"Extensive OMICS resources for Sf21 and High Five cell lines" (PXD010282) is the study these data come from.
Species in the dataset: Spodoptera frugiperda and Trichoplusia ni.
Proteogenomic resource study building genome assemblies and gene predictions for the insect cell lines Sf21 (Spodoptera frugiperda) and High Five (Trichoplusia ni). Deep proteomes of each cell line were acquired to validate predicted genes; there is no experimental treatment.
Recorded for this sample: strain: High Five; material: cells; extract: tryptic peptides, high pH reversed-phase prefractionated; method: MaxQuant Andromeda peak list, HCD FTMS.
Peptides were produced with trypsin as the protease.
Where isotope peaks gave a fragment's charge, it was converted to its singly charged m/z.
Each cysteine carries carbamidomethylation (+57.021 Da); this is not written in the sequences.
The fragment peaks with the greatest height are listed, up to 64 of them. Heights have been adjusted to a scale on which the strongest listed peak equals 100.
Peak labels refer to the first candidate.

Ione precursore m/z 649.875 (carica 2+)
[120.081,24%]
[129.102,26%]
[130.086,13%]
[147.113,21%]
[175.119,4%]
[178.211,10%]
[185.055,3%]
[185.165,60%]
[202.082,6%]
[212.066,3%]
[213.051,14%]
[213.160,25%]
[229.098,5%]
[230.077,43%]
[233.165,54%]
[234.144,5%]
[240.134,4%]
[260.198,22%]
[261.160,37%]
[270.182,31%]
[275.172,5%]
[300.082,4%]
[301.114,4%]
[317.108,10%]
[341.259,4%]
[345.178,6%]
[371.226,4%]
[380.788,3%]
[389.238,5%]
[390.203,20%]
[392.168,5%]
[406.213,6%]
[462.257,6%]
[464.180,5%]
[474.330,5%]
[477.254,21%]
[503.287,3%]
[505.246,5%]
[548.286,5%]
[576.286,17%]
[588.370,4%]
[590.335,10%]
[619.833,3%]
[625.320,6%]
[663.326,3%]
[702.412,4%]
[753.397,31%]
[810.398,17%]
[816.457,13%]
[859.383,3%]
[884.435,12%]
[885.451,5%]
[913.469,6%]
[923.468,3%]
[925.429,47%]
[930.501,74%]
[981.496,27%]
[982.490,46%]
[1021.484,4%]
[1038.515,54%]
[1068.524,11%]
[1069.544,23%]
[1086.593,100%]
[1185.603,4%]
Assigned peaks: 147.113 y_1, 260.198 y_2, 474.330 y_4, 588.370 y_5, 702.412 y_6, 816.457 y_7, 930.501 y_8, 1086.593 y_10, 213.160 b_2, 270.182 b_3, 129.102 y_1-H2O, 130.086 y_1-NH3, 913.469 y_8-NH3, 185.165 a_2
Proposed sequence: VLGVNNNNTLLK [very strong]
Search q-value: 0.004; Protein match: Probable ATP-dependent RNA helicase DDX52 (LOC113501635, A0A7E5WD11); Protein's organism: Trichoplusia ni; Order not shown by the fragments: V1-L2, T9-L10